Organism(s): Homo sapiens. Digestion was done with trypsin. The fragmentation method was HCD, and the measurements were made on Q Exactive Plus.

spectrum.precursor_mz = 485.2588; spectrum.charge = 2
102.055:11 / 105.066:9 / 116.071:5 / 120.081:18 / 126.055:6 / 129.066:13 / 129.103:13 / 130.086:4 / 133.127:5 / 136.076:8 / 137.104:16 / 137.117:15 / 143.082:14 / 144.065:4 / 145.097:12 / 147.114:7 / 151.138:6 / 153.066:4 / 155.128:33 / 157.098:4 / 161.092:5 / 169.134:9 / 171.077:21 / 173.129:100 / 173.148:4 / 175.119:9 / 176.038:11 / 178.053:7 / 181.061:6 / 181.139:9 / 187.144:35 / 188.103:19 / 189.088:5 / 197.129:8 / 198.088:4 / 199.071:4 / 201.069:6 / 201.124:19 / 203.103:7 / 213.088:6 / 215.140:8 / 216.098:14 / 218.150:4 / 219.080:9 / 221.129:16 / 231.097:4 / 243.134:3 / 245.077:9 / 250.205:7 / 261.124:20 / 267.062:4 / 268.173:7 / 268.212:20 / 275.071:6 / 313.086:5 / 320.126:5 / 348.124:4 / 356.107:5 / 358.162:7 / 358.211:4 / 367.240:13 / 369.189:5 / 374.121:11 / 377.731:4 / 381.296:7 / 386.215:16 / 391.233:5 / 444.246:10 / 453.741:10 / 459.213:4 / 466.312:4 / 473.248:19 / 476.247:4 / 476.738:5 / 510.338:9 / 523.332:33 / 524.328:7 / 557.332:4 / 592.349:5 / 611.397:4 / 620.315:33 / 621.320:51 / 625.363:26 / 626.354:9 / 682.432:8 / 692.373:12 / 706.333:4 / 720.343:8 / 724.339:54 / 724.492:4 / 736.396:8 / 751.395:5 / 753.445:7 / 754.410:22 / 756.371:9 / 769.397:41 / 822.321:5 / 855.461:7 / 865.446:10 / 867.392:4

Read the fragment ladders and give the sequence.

With a charge of 2+, the precursor at m/z 485.2588 amounts to 968.503 Da as a neutral molecule.

y series | from C-terminus | start H2O + H+ (19.018):
y1 155.128: +136.110 = K(+8.01)
y2 268.212: +113.084 = L/I
y3 381.296: +113.084 = L/I
y4 510.338: +129.042 = E
y5 625.363: +115.025 = D
y6 754.410: +129.047 = E
y7 855.461: +101.051 = T
The whole peptide (MH+) lies 114.05 above the last y ion, matching N

NTEDEILK[+8.0142] matches; calculated mass 968.491 Da. These steps cannot tell L from I.

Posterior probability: 90%
Fragment matches: y1 155.128, y2 268.212, y3 381.296, y4 510.338, y5 625.363, y6 754.410, y7 855.461, b2 216.098, y1-H2O 137.117, y6-H2O 736.396, b2-H2O 198.088, b2-NH3 199.071, a2 188.103, p-H2O 2+ 476.247, p-NH3 2+ 476.738, imm. E 102.055